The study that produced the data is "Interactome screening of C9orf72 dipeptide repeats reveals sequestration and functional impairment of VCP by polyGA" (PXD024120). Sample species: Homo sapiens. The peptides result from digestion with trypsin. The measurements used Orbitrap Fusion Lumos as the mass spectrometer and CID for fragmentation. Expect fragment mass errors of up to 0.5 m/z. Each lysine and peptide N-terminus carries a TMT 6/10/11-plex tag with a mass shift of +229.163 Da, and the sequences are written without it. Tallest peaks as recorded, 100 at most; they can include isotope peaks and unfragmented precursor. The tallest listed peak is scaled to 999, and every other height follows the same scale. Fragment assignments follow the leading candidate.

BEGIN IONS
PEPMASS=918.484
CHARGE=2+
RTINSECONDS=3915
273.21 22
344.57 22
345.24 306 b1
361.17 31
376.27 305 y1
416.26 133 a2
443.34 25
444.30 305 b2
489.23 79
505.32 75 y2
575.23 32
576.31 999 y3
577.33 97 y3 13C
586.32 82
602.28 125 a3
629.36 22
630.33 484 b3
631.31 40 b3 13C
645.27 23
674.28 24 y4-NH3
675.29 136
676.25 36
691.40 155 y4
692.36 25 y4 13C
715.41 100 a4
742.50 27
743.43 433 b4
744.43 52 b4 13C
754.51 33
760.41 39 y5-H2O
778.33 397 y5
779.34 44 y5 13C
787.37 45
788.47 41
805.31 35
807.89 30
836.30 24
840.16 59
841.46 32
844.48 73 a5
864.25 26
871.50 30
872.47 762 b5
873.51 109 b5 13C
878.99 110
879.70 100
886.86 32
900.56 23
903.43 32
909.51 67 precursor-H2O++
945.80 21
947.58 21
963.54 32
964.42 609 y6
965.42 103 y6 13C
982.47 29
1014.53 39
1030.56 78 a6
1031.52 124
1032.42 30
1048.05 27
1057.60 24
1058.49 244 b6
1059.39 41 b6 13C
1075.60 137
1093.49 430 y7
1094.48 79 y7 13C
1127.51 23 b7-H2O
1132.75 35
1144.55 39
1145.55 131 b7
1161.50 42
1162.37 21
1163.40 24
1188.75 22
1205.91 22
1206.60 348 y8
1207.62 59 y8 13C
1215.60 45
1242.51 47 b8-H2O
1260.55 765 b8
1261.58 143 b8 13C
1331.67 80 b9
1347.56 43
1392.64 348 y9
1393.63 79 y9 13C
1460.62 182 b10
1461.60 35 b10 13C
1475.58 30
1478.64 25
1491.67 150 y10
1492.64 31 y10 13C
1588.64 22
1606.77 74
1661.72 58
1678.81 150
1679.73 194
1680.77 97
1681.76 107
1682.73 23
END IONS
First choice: DVWLEWSDAEK
Estimated confidence: firm, 99%
Mods: only the fixed ones
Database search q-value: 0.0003
Protein's organism: Homo sapiens
Order not fixed by the main ion series: none